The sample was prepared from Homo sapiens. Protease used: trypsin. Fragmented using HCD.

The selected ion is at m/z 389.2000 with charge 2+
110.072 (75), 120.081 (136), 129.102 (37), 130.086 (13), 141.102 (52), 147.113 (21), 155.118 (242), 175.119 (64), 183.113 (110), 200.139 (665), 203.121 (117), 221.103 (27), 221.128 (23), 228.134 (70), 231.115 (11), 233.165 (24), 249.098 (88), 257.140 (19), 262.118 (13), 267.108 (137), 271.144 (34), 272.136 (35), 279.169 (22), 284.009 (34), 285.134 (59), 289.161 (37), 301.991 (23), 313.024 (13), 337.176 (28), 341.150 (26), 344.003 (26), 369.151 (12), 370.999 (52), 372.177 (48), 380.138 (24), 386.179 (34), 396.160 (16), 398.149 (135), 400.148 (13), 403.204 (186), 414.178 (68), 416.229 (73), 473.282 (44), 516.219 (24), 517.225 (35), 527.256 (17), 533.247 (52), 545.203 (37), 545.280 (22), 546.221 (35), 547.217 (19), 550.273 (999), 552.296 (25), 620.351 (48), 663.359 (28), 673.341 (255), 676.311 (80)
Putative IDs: {"NIFNNR": "moderate, 65%", "NLFNNR": "very low, 25%"}
I/L variants: identical fragment masses.
Observed mass: 776.385 Da
Ions assigned (first sequence): 550.273 [y4+], 200.139 [a2+], 403.204 [y3+], 120.081 [imm(F)], 228.134 [b2+], 175.119 [y1+], 533.247 [y4-NH3+], 289.161 [y2+], 272.136 [y2-NH3+], 386.179 [y3-NH3+], 663.359 [y5+], 262.118 [int(FN)]